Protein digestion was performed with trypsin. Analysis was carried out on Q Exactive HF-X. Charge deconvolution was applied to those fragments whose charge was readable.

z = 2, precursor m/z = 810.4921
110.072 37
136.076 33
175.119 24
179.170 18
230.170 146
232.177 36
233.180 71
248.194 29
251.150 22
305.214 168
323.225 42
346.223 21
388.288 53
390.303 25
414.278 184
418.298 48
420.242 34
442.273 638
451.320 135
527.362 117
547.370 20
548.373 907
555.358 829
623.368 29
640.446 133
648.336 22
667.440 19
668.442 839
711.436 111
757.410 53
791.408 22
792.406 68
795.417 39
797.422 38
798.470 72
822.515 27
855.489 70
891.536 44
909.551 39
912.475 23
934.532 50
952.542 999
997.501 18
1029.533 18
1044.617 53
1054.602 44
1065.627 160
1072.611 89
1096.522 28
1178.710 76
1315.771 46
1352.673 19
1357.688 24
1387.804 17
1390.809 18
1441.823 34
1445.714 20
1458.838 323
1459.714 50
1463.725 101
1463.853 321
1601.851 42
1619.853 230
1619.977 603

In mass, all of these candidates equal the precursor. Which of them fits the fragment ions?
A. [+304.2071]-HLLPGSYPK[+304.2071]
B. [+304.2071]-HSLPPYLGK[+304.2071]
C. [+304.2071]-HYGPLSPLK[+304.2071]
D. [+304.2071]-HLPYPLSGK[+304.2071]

Final answer: A, [+304.2071]-HLLPGSYPK[+304.2071]. Matched fragment ions of the b and y series: 14 for A, 3 for B, 3 for C and 5 for D.

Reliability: firm
Annotation:
ion	m/z
y1 +K[+304.2071]	451.320
y2 +P	548.373
y3 +Y	711.436
y4 +S	798.470
y5 +G	855.489
y6 +P	952.542
y7 +L	1065.627
y8 +L	1178.710
b1 +[+304.2071]-H	442.273
b2 +L	555.358
b3 +L	668.442
b5 +PG	822.515
b6 +S	909.551
b7 +Y	1072.611
y6-H2O	934.532
b6-H2O	891.536
b7-H2O	1054.602
a1	414.278
a2	527.362
a3	640.446
a7	1044.617
precursor	1619.977
Imm-H	110.072
Imm-Y	136.076
whole tag	305.214